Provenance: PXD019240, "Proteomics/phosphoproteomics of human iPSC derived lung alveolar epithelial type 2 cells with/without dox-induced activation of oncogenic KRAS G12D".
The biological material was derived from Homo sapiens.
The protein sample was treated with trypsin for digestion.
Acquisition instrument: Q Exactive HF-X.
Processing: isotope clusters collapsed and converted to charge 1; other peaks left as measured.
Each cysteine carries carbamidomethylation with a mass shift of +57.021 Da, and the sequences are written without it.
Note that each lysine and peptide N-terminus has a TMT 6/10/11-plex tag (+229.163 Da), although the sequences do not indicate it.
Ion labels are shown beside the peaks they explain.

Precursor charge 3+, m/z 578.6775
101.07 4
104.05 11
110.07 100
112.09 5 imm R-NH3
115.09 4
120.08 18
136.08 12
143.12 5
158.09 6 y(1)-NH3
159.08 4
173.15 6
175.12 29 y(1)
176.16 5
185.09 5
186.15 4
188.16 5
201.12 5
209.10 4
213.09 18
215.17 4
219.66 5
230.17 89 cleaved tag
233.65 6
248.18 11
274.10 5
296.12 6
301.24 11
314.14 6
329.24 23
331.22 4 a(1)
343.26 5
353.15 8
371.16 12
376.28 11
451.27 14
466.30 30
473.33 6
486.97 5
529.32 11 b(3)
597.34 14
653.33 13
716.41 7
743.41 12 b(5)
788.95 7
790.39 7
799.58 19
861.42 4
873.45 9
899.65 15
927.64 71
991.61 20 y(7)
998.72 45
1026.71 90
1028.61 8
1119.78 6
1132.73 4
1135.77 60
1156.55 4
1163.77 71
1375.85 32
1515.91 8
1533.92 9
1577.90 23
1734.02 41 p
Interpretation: EGLVDTAVKTSR (fairly confident)
PTMs: only the fixed ones | Chemical formula: C69[13C]8H134N18[15N]2O24 | Monoisotopic mass: 1733.0089 Da | Intensity explained: 19% | Bonds covered: 3 of 11 | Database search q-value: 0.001 | From protein: DNA-directed RNA polymerase I subunit RPA1 (POLR1A, O95602) | Position in protein: 973-984 | Protein's organism: Homo sapiens | Neutral mass: 1733.011 Da